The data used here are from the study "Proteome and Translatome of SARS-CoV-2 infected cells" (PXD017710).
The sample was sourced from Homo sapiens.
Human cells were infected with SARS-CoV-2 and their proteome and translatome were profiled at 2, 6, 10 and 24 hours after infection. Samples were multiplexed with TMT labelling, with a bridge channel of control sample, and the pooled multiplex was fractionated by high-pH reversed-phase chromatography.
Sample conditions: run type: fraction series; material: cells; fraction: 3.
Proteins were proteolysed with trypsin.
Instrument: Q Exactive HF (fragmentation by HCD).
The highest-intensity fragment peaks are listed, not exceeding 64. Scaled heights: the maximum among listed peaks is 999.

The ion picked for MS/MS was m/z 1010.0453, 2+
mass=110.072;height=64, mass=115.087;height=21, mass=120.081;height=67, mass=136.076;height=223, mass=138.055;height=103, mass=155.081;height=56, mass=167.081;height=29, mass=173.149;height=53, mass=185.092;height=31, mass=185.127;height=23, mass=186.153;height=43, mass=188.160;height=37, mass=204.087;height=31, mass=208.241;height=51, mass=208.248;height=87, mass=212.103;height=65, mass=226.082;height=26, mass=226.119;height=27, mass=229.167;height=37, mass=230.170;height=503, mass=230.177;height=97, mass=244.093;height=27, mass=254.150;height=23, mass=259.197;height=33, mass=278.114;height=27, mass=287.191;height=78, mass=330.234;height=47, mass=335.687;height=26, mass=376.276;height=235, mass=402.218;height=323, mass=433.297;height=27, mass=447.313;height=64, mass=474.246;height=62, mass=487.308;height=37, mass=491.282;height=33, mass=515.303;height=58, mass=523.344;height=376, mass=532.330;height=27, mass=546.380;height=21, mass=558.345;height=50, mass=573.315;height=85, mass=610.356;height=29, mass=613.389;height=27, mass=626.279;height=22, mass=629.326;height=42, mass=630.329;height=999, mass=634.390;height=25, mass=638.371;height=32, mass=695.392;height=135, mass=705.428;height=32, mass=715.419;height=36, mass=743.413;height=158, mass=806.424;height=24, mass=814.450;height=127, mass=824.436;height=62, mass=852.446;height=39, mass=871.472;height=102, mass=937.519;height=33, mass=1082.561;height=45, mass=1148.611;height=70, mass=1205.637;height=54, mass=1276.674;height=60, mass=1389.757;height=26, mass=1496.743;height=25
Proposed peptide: (+229.16)-GDLDIAGPNLEGDFK(+229.16)
Reliability: 99%
PTMs: a TMT 6/10/11-plex tag on the N-terminus and a TMT 6/10/11-plex tag on K15; Monoisotopic mass: 2018.0726 Da; Precursor error: +1.7 ppm; Backbone bonds with an ion: 13 of 14; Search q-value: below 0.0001; From protein: Neuroblast differentiation-associated protein AHNAK (AHNAK, Q09666); Taxon: Homo sapiens
Annotated peaks:
imm. F	120.081
internal GP	155.081
internal IA	185.127
internal PN	212.103
internal AGP	226.119
tag ion	230.170
a(1)	259.197
b(1)	287.191
y(1)	376.276
b(2)	402.218
a(3)	487.308
b(3)	515.303
y(2)	523.344
internal PNLEGD	626.279
b(4)	630.329
y(3)	638.371
y(4)	695.392
a(5)	715.419
b(5)	743.413
y(5)-H2O	806.424
b(6)	814.450
y(5)	824.436
b(7)	871.472
y(6)	937.519
b(9)	1082.561
y(8)	1148.611
y(9)	1205.637
y(10)	1276.674
y(11)	1389.757
b(13)	1496.743